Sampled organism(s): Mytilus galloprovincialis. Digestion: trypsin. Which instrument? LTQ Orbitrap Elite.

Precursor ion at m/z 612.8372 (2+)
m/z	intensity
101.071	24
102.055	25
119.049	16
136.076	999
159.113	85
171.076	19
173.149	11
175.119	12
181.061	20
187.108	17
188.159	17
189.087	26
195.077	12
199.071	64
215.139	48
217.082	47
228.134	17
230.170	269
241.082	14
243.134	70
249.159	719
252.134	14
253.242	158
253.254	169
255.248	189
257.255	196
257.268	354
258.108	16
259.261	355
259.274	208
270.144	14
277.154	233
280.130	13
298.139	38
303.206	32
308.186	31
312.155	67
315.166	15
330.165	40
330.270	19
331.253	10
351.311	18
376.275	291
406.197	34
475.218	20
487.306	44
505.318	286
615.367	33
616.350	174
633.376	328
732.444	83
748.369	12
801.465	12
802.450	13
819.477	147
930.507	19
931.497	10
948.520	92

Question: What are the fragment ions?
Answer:
376.275: y1 +K(+229.16)
505.318: y2 +E
633.376: y3 +Q
732.444: y4 +V
819.477: y5 +S
948.520: y6 +E
277.154: b2 +YL
406.197: b3 +E
487.306: y2-H2O
615.367: y3-H2O
616.350: y3-NH3
801.465: y5-H2O
802.450: y5-NH3
930.507: y6-H2O
931.497: y6-NH3
475.218: b4-H2O
249.159: a2
159.113: internal SV-CO
187.108: internal SV
189.087: internal ES-CO
199.071: internal ES-H2O
215.139: internal LE-CO
217.082: internal ES
228.134: internal VQ
243.134: internal LE
258.108: internal QE
312.155: internal LES-H2O
315.166: internal SVQ
330.165: internal LES
101.071: imm Q
102.055: imm E
136.076: imm Y
230.170: intact tag

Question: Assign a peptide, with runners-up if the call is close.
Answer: YLESVQEK(+229.16)
Certainty: near certain

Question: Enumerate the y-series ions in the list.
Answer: y1, y2, y3, y4, y5 and y6.